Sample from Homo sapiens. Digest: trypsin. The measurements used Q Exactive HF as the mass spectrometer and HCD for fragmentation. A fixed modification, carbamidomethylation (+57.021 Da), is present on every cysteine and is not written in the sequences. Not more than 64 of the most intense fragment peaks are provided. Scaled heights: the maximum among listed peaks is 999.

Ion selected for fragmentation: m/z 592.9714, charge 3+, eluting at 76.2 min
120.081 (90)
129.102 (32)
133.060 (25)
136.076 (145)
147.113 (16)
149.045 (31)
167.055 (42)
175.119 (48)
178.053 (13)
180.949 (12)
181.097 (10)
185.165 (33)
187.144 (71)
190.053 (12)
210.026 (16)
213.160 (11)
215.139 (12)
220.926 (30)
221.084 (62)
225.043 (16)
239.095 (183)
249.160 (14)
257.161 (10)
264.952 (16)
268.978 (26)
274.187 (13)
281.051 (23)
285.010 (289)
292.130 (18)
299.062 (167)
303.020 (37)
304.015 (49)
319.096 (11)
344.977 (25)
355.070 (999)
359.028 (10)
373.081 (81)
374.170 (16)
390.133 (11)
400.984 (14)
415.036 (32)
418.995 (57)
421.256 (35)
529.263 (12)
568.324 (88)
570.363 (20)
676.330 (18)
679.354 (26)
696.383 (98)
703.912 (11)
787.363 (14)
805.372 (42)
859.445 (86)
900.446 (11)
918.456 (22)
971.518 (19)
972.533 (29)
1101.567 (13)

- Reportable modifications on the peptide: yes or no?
  No reportable modification.

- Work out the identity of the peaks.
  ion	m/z
y1	175.119
y2	274.187
y3	421.256
y4	568.324
y5	696.383
y6	859.445
y7	972.533
y8	1101.567
b5	529.263
b6	676.330
b7	805.372
b8	918.456
y2-NH3	257.161
y5-NH3	679.354
b7-H2O	787.363
b8-H2O	900.446
internal PFE	374.170
F immonium	120.081
Y immonium	136.076

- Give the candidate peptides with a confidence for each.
  1. DKTSPFELYQFFVR, probability 0.99

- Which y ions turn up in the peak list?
  y1, y2, y3, y4, y5, y6, y7 and y8.

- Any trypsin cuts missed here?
  The missed-cleavage count is 1, with no cut after K2.

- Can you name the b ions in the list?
  b5, b6, b7 and b8.

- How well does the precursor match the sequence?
  The computed m/z is 592.9700; the error is therefore +2.3 ppm.